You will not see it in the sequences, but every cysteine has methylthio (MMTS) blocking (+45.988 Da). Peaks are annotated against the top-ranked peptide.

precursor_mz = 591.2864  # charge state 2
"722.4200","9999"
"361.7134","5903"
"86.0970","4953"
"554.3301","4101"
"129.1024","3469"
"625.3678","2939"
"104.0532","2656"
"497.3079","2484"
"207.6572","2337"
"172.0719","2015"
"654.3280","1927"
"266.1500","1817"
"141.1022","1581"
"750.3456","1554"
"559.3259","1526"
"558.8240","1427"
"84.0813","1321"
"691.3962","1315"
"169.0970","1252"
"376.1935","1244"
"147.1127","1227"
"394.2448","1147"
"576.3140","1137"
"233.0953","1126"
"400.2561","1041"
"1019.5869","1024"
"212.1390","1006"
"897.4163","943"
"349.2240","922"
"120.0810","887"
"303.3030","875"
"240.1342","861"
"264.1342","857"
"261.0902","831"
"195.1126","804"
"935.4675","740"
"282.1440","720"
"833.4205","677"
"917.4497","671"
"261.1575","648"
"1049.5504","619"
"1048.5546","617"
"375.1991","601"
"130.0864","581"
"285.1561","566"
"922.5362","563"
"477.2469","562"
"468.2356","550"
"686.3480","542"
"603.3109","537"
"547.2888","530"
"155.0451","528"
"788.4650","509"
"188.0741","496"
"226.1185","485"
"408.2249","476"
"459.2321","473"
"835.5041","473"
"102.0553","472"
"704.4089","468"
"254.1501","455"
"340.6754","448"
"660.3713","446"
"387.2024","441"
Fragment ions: imm. K-NH3 = 84.0813, imm. L/I = 86.0970, imm. M = 104.0532, imm. F = 120.0810, y1-H2O = 129.1024, y1-NH3 = 130.0864, y1 = 147.1127, b2-NH3 = 155.0451, b2 = 172.0719, y2 = 261.1575, b3 = 285.1561, y3 = 375.1991, y5 = 603.3109, y6-CH4SO = 686.3480, y6 = 750.3456, y7-CH4SO = 833.4205, y7 = 897.4163
Candidate: GNLFM[Oxidation]DINNK (99%)
Matched intensity: 27%; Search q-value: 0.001; Species: Mus musculus; Precursor neutral mass: 1180.558 Da; Residues the ladder does not order: G1-N2, D6-I7
Further peaks fit a co-eluting peptide: MEKPPAPPSLPAGPPGVK (3+, m/z 590.66): b2 = 261.0902, y4 = 400.2561, y5 = 497.3079, y6 = 554.3301, y7 = 625.3678, b6 = 654.3280, y8 = 722.4200, y9 = 835.5041, y10 = 922.5362, b9 = 935.4675, y11 = 1019.5869, b10 = 1048.5546

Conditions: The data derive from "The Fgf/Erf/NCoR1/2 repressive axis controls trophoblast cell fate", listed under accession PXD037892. Sampled organism(s): Mus musculus. Anti-FLAG M2 co-immunoprecipitation from nuclear extracts of Tbl1x-3xFlag trophoblast stem cells; on-bead trypsin/LysC digestion; nano RSLC coupled to Orbitrap Fusion Lumos or Q Exactive HF. The sample: strain: TSGFP trophoblast stem cell line; material: trophoblast stem cells; genotype: Tbl1x-3xFlag overexpression; treatment: PD0325901; dose: 3 µM; extract: anti-FLAG co-immunoprecipitation of nuclear extract, on-bead digest; method: Q Exactive HF. Digestion of the proteins employed trypsin. Acquired with HCD fragmentation.